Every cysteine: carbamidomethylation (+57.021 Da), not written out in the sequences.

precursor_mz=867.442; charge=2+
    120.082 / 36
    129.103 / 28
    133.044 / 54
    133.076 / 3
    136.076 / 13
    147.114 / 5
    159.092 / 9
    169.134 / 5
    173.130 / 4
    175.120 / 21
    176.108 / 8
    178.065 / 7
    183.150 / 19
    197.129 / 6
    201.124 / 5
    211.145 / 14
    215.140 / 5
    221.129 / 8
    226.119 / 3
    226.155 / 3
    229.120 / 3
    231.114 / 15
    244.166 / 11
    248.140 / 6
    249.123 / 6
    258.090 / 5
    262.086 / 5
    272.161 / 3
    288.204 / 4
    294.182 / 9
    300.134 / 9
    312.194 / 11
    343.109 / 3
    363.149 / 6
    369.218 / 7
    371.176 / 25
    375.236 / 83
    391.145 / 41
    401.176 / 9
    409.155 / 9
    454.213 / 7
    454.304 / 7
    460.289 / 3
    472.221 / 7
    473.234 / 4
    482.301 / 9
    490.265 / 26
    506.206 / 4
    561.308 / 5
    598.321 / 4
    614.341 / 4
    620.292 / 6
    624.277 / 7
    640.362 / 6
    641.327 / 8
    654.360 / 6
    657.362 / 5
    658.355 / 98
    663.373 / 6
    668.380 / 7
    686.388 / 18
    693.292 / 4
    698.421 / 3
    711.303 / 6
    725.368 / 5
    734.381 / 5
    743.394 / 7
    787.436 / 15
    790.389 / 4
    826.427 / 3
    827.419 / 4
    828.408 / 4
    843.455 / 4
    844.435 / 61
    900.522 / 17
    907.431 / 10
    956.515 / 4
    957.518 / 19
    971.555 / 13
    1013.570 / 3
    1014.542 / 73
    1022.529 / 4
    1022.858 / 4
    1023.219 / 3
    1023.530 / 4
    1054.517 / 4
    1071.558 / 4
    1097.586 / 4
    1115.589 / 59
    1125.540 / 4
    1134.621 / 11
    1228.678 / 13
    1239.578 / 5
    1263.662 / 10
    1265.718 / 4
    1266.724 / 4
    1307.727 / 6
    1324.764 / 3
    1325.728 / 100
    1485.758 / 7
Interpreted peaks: 175.120 = y1 +R | 288.204 = y2 +L | 375.236 = y3 +S | 490.265 = y4 +N[Deamidated] | 561.308 = y5 +A | 658.355 = y6 +P | 844.435 = y7 +W | 957.518 = y8 +L | 1014.542 = y9 +G | 1115.589 = y10 +T | 1228.678 = y11 +L | 1325.728 = y12 +P | 663.373 = y12(2+) | 1485.758 = y13 +C | 249.123 = b2 +FT | 409.155 = b3 +C | 506.206 = b4 +P | 473.234 = y4-NH3 | 641.327 = y6-NH3 | 826.427 = y7-H2O | 1097.586 = y10-H2O | 1307.727 = y12-H2O | 654.360 = y12-H2O(2+) | 734.381 = y13-H2O(2+) | 231.114 = b2-H2O | 391.145 = b3-H2O | 221.129 = a2 | 173.130 = SL-CO internal | 183.150 = PL-CO internal | 197.129 = LT-H2O internal | 201.124 = SL internal | 211.145 = PL internal | 215.140 = LT internal | 258.090 = CP internal | 262.086 = TC internal | 272.161 = LTG internal | 294.182 = PLT-H2O internal | 312.194 = PLT internal | 369.218 = PLTG internal | 371.176 = CPL internal | 472.221 = TCPL internal | 482.301 = PLTGL internal | 668.380 = PLTGLW internal | 120.082 = F immonium | 133.044 = C(cam) immonium | 159.092 = W immonium
Putative peptide: FTCPLTGLWPAN[Deamidated]SLR
Posterior probability: 0.99
Formula: C79H120N20O22S | Calculated monoisotopic mass: 1732.8607 Da | Explained intensity: 72% | Bond coverage: 13 of 14 | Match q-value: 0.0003 | Observed mass: 1732.869 Da

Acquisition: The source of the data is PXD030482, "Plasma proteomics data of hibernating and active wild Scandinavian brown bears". The sample under study is from Ursus arctos arctos. The sample: material: blood plasma (EDTA); extract: 50K MWCO filter permeate. Digest: trypsin. Precursors were fragmented using HCD; instrument: Q Exactive HF.